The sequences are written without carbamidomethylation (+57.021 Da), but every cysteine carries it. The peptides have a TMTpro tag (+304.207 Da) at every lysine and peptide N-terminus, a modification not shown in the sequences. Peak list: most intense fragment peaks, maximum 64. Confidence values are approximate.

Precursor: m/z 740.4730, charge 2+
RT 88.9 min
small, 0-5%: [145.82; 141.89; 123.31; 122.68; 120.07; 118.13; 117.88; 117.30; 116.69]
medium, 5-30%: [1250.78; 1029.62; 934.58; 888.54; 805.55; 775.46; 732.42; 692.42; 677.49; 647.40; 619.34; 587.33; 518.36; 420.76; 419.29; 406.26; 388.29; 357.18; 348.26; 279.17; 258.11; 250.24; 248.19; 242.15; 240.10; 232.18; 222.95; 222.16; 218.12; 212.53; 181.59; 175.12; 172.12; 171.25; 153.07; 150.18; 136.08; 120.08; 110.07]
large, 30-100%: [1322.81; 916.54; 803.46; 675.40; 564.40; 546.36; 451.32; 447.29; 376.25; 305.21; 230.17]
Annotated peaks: {"451.32": "y1", "564.40": "y2", "677.49": "y3", "805.55": "y4", "934.58": "y5", "376.25": "b1", "447.29": "b2", "546.36": "b3", "675.40": "b4", "803.46": "b5", "916.54": "b6", "1029.62": "b7", "348.26": "a1", "419.29": "a2", "518.36": "a3", "647.40": "a4", "775.46": "a5", "888.54": "a6", "240.10": "int(EQ-H2O)", "242.15": "int(QL)", "258.11": "int(EQ)", "357.18": "int(VEQ)", "305.21": "whole tag"}
ID: AAVEQLLK
Conf.: firm
Modifications: only the fixed ones
Chemical formula: C55[13C]14H120N12[15N]4O18
Source protein: Symplekin (Sympk, Q80X82)
Organism: Mus musculus
Observed mass: 1478.931 Da
Order not shown by the fragments: none

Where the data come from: The sample was obtained from Mus musculus. Sample conditions: material: chondrocytes; extract: total protein (unenriched); fraction: 11. The protein sample was treated with trypsin for digestion. Data acquired on Orbitrap Fusion Lumos.